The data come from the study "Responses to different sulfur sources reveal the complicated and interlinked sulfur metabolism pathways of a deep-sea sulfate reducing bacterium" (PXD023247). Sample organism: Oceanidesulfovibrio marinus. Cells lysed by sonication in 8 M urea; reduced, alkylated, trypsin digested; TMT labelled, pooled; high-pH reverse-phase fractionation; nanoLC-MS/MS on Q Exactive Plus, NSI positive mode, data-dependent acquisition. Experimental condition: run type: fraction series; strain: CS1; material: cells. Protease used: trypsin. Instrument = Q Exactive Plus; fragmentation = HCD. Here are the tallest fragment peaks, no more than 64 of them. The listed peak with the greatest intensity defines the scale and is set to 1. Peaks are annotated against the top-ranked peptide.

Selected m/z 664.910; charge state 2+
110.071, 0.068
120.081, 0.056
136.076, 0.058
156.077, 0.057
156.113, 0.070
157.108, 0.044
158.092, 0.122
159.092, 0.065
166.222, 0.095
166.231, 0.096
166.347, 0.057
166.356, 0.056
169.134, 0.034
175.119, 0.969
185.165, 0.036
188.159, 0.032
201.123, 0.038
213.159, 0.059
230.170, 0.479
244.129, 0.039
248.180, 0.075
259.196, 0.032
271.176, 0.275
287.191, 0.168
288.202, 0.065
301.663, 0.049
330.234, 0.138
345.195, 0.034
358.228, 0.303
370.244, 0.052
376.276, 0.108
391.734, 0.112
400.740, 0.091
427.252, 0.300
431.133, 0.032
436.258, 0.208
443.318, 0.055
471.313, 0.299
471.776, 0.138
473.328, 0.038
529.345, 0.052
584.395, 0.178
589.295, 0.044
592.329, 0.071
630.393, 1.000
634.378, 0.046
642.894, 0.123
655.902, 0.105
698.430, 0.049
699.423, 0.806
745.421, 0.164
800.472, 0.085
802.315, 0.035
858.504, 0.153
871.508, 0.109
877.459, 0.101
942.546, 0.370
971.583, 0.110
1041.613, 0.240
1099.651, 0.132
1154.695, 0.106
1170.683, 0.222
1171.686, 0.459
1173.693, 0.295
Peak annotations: y1 at 175.119, y2 at 288.202, y5 at 529.345, y6 at 630.393, y7 at 745.421, y8 at 858.504, y9 at 971.583, b1 at 287.191, b2 at 358.228, b3 at 471.313, b4 at 584.395, b5 at 699.423, b6 at 800.472, b7 at 871.508, b8 at 942.546, b9 at 1041.613, b10 at 1154.695, y1-H2O at 157.108, y1-NH3 at 158.092, y2-NH3 at 271.176, y3-NH3 at 370.244, a1 at 259.196, a2 at 330.234, a3 at 443.318, p-H2O 2+ at 655.902, int(VL-CO) at 185.165, int(VL) at 213.159, int(TAA) at 244.129, cleaved tag at 230.170
Best hit: [TMT6plex]-GALIDTAAVLR
How sure: high, 99%
Mods: a TMT 6/10/11-plex tag on the N-terminus
Elemental formula: C56[13C]4H106N15[15N]O17
Share of listed intensity explained: 65%
From protein: C-terminal binding protein (DQK91_15295, A0A6P1ZD28)
Organism: Oceanidesulfovibrio marinus
Residues whose order the peaks leave open: none